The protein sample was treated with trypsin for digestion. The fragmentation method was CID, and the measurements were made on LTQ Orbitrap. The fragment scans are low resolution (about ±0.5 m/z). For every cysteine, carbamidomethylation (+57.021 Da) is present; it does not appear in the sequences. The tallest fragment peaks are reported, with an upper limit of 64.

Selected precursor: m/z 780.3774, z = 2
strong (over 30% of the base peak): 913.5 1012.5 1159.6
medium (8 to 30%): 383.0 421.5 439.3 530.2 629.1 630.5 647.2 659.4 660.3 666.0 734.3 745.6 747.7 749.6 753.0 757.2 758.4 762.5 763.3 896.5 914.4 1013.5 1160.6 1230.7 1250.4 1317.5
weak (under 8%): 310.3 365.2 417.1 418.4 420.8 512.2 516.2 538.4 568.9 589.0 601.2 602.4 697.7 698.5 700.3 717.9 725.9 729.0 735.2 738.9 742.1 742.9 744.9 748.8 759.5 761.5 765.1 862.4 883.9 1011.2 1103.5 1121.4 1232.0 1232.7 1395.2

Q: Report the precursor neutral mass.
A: 1558.740 Da, calculated as (m/z − 1.00728) × 2.

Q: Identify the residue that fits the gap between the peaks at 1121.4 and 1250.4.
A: The spacing of 129.0 matches glutamate (E), whose residue mass is 129.0.

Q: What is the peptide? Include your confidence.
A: ELSAFVQSCVEYK (99%)

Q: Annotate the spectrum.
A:
mz,ion
310.3,y2
439.3,y3
530.2,b5-H2O
538.4,y4
647.2,b6
659.4,y11(2+)
862.4,b8
896.5,y7-NH3
913.5,y7
914.4,y7 isotope
1012.5,y8
1013.5,y8 isotope
1103.5,b10-H2O
1121.4,b10
1159.6,y9
1160.6,y9 isotope
1230.7,y10
1232.7,b11-H2O
1250.4,b11
1317.5,y11

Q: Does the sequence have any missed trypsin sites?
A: No missed sites.